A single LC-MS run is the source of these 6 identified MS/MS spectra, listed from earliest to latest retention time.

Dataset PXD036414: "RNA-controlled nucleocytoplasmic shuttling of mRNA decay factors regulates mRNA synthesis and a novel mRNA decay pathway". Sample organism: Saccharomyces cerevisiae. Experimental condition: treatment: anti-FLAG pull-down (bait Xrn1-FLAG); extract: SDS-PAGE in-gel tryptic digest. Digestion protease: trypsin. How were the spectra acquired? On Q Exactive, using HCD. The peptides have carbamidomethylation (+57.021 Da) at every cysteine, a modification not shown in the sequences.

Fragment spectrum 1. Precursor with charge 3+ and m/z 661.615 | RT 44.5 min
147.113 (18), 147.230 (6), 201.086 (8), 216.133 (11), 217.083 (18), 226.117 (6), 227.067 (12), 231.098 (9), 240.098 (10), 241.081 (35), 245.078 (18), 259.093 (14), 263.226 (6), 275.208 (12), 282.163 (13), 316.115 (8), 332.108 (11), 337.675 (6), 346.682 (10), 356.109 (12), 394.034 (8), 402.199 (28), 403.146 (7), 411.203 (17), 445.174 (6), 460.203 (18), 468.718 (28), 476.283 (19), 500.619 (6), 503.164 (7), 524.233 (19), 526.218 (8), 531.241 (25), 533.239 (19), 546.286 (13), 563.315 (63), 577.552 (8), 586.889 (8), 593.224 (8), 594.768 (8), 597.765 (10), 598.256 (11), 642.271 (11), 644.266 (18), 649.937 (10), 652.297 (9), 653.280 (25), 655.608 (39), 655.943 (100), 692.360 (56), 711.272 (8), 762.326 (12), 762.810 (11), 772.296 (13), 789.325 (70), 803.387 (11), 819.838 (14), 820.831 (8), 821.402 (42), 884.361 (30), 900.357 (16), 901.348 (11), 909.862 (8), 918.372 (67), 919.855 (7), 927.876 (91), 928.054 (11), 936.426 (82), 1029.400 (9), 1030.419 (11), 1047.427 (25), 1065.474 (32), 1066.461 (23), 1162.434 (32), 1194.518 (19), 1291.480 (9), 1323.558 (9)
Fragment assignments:
- y1 +K, 147.113
- y2 +K, 275.208
- y4 +SN, 476.283
- y5 +S, 563.315
- y5++, 282.163
- y6 +E, 692.360
- y6++, 346.682
- y7 +E, 821.402
- y7++, 411.203
- y8 +D, 936.426
- y8++, 468.718
- y9 +E, 1065.474
- y9++, 533.239
- y10 +E, 1194.518
- y10++, 597.765
- y11 +E, 1323.558
- y13++ +AE, 762.326
- y14++ +D, 819.838
- y15++ +E, 884.361
- y16++ +S, 927.876
- b2 +KS, 216.133
- b4 +ED, 460.203
- b5 +A, 531.241
- b7 +EE, 789.325
- b8 +E, 918.372
- b9 +E, 1047.427
- b10 +D, 1162.434
- b11 +E, 1291.480
- y5-NH3, 546.286
- y6-H2O++, 337.675
- y7-H2O, 803.387
- y7-H2O++, 402.199
- y9-H2O++, 524.233
- y11-H2O++, 653.280
- b6-H2O, 642.271
- b7-NH3, 772.296
- b8-H2O, 900.357
- b8-NH3, 901.348
- b9-H2O, 1029.400
- b16-H2O++, 909.862
- prec-H2O+++, 655.608
- prec-NH3+++, 655.943
- internal-AE, 201.086
- internal-SE, 217.083
- internal-ED-H2O, 227.067
- internal-EE-CO, 231.098
- internal-EE-H2O, 241.081
- internal-ED, 245.078
- internal-EE, 259.093
- internal-EDA, 316.115
- internal-SED, 332.108
- internal-SEDA, 403.146
- internal-EEED, 503.164
Rank 1: KSEDAEEEEDEESSNKK
Confidence: confident
PTMs: none | Explained intensity: 85%

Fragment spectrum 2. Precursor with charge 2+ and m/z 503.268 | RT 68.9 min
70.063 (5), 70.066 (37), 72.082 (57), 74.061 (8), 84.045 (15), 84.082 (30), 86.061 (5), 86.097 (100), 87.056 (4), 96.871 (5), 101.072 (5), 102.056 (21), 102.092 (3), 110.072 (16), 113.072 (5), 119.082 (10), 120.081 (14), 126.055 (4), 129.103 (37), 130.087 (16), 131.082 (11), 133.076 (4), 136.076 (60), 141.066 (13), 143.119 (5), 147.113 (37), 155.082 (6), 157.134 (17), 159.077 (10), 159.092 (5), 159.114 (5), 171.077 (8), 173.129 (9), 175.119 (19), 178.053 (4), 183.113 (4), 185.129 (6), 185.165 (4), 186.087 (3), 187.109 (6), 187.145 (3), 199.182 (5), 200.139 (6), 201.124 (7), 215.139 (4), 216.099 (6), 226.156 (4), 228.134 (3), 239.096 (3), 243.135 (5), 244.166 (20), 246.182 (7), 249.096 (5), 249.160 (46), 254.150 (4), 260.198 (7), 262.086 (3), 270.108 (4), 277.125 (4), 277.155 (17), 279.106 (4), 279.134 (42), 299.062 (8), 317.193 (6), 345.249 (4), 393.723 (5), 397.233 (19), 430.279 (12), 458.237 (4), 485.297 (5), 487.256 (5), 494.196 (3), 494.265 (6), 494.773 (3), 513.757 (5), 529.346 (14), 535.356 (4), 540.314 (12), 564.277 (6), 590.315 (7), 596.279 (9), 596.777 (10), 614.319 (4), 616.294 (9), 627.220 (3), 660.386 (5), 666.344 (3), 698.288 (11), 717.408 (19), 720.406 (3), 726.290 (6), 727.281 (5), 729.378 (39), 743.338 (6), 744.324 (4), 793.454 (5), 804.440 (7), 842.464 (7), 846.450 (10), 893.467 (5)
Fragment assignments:
- y1 +K, 147.113
- y2 +P, 244.166
- y4 +NE, 487.256
- y5 +E, 616.294
- y6 +L, 729.378
- y7 +L, 842.464
- b2 +YL, 277.155
- y1-H2O, 129.103
- y1-NH3, 130.087
- y2-H2O, 226.156
- a2, 249.160
- prec-H2O++, 494.265
- immonium P, 70.066
- immonium E-H2O, 84.045
- immonium K-NH3, 84.082
- immonium L/I, 86.097
- immonium N, 87.056
- immonium E, 102.056
- immonium Y, 136.076
Rank 1: YLLENEPK
Confidence: confident
PTMs: none | Explained intensity: 45%

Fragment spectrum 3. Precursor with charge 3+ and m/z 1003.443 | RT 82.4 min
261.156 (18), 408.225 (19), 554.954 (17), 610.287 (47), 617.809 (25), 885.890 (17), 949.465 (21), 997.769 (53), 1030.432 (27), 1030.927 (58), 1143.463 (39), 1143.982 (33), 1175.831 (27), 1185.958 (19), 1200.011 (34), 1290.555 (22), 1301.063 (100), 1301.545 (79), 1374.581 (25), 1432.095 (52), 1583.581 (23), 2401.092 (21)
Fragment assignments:
- y2 +NK, 261.156
- y3 +F, 408.225
- y5 +SD, 610.287
- y8 +PEI, 949.465
- y10++ +RE, 617.809
- b16++, 1030.432
- b18++ +PE, 1143.463
- b19++ +I, 1200.011
- b21++ +SD, 1301.063
- b22++ +F, 1374.581
- prec-NH3+++, 997.769
- b16++ isotope, 1030.927
Rank 1: REEVEWAEEEDEQDREPEISDFNK
Confidence: probable
PTMs: none | Explained intensity: 60%

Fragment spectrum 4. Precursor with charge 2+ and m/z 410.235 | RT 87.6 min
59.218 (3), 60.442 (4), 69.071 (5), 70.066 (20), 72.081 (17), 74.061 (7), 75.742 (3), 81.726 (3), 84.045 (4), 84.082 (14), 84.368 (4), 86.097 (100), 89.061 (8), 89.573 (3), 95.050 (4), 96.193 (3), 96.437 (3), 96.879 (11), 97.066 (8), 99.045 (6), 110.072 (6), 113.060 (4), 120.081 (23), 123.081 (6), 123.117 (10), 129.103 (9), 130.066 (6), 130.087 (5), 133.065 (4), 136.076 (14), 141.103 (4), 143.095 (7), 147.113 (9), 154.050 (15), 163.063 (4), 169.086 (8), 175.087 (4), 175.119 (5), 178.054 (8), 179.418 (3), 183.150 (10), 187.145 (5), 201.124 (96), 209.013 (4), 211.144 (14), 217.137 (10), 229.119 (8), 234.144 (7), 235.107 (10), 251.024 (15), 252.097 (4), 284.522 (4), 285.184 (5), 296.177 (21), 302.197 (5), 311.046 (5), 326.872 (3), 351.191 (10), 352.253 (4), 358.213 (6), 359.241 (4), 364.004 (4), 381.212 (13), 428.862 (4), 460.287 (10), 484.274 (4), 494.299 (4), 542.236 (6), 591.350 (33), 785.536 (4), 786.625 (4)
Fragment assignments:
- y1 +K, 147.113
- y2 +S, 234.144
- y3 +F, 381.212
- y4 +L, 494.299
- y5 +P, 591.350
- y5++, 296.177
- b2 +DI, 229.119
- y1-H2O, 129.103
- y1-NH3, 130.087
- a2, 201.124
- internal-IP-CO, 183.150
- internal-IP, 211.144
- internal-FS, 235.107
- internal-PLF, 358.213
- immonium P, 70.066
- immonium K-NH3, 84.082
- immonium L/I, 86.097
- immonium F, 120.081
Rank 1: DIPLFSK
Confidence: confident
PTMs: none | Explained intensity: 56%

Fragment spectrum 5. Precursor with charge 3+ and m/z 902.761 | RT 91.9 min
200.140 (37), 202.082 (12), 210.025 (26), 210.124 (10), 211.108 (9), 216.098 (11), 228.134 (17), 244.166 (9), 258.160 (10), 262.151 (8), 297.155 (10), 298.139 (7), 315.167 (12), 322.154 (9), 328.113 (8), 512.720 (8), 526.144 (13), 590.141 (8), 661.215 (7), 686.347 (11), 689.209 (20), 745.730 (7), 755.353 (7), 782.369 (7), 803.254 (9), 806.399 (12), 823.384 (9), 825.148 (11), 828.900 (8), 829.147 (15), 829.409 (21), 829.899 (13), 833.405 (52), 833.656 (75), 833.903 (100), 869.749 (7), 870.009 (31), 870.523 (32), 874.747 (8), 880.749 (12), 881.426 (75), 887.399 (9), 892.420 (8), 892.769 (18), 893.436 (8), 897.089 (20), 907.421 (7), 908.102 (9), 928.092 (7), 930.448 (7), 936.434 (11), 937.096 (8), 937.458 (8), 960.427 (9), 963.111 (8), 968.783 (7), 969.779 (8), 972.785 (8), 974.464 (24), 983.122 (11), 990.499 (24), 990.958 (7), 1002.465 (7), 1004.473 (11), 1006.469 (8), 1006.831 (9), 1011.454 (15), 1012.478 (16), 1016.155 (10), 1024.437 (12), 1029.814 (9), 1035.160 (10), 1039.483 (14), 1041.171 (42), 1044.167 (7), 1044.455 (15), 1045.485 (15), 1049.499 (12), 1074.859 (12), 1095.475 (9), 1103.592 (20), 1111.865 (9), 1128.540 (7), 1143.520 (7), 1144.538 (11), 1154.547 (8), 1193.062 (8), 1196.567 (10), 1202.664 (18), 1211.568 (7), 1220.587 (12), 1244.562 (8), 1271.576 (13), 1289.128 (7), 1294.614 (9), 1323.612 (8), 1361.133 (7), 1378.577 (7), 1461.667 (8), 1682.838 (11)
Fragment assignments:
- y2 +M[Oxidation]R, 322.154
- y7, 1024.437
- y7++, 512.720
- y8 +A, 1095.475
- y12++, 782.369
- b6, 686.347
- b9 +NED, 1044.455
- b10 +V, 1143.520
- b11 +Q, 1271.576
- b14++ +LNL, 806.399
- b15 +A, 1682.838
- b19++, 1128.540
- b20++ +E, 1193.062
- y13-NH3++, 823.384
- y16-NH3++, 1002.465
- b15-NH3++, 833.405
- prec-CH4SO+++, 881.426
- prec-NH3+++, 897.089
- b15-NH3++ isotope, 833.903
Rank 1: VRDSLDNEDVQLNLAHCYLEM[Oxidation]R
Confidence: probable
PTMs: oxidation on M21 | Explained intensity: 27%

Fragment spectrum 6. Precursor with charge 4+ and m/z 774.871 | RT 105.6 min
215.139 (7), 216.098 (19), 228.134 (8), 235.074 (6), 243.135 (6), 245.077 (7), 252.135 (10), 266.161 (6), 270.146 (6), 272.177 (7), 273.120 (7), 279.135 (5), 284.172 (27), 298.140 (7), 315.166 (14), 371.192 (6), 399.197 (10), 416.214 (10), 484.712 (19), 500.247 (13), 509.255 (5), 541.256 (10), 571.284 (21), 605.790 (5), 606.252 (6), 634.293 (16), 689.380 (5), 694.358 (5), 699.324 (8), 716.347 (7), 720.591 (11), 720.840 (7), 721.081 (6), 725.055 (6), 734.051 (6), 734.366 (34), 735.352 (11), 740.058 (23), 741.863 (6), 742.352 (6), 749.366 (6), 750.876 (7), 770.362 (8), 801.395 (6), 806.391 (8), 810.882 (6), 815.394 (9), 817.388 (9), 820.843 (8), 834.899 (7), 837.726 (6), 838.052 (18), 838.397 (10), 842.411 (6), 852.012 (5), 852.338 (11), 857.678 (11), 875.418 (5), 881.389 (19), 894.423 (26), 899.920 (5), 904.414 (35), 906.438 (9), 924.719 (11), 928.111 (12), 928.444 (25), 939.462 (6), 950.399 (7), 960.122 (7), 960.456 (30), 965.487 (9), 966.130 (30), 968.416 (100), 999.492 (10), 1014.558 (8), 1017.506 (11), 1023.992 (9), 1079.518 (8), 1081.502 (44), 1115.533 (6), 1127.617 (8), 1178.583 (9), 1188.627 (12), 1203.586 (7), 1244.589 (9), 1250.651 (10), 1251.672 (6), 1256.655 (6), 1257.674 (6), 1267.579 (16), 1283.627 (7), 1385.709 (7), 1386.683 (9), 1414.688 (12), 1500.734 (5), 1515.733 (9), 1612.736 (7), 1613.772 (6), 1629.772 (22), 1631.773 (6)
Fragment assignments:
- y2 +HK, 284.172
- y3 +D, 399.197
- y4 +T, 500.247
- y5 +A, 571.284
- y7 +M[Oxidation]Y, 881.389
- y8 +S, 968.416
- y8++, 484.712
- y9 +I, 1081.502
- y9++, 541.256
- y10 +W, 1267.579
- y10++, 634.293
- y13++ +EDE, 820.843
- y20+++, 837.726
- y21+++ +I, 875.418
- y22+++ +G, 894.423
- y23+++ +T, 928.111
- y24+++ +N, 966.130
- b3 +SLN, 315.166
- b4 +T, 416.214
- y2-H2O, 266.161
- y7-CH4SO, 817.388
- y8-CH4SO, 904.414
- y8-H2O, 950.399
- y9-CH4SO, 1017.506
- y9-CH4SO++, 509.255
- y10-CH4SO, 1203.586
- b3-NH3, 298.140
- b15-NH3++, 842.411
- b16-H2O++, 906.438
- b17-H2O++, 999.492
- prec-H2O++++, 770.362
- internal-NTG, 273.120
- y23+++ isotope, 928.444
Rank 1: SLNTGIFRPVELEEDEWISM[Oxidation]YATDHK
Confidence: confident
PTMs: oxidation on M20 | Explained intensity: 48%